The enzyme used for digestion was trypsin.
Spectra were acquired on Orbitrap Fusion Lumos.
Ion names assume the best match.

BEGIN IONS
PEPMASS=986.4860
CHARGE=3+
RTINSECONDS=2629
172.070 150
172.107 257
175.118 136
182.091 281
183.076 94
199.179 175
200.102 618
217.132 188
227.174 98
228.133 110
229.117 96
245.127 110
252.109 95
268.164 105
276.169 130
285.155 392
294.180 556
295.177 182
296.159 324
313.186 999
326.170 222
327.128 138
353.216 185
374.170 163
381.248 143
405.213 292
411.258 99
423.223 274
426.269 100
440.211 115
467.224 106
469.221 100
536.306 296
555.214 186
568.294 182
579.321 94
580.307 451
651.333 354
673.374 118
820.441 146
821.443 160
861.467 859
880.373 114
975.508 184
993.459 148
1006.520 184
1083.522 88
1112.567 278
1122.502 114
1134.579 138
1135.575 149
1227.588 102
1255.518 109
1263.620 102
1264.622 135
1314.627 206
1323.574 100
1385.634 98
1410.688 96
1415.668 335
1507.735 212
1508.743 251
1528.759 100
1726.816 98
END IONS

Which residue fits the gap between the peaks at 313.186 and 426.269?
The spacing comes out at 113.083. That corresponds to leucine or isoleucine (L/I), residue mass 113.084.

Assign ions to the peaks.
294.180 -> y2 +FK, 423.223 -> y3 +E, 536.306 -> y4 +I, 651.333 -> y5 +D, 326.170 -> y5^2+, 861.467 -> y7 +PI, 975.508 -> y8 +N, 1112.567 -> y9 +H, 1227.588 -> y10 +D, 1314.627 -> y11 +S, 1415.668 -> y12 +T, 1528.759 -> y13 +I, 200.102 -> b2 +QA, 313.186 -> b3 +L, 426.269 -> b4 +L, 276.169 -> y2-H2O, 405.213 -> y3-H2O, 1726.816 -> y15-CH4SO, 182.091 -> b2-H2O, 183.076 -> b2-NH3, 295.177 -> b3-H2O, 296.159 -> b3-NH3, 579.321 -> b6-H2O, 580.307 -> b6-NH3, 172.107 -> a2, 172.070 -> int NG, 199.179 -> int LL-CO, 227.174 -> int LL, 228.133 -> int LN, 229.117 -> int ID, 252.109 -> int HN, 285.155 -> int LNG, 440.211 -> int NPID, 568.294 -> int PIDIE

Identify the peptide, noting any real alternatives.
QALLNGIADGTIDM(ox)ITSDHNPIDIEFK
How sure: very strong, 99%

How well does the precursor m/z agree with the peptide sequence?
Error -4.3 ppm vs. calculated m/z 986.4902.

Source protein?
Amidohydrolase (Fjoh_2449, A5FH47), residues 288 to 314.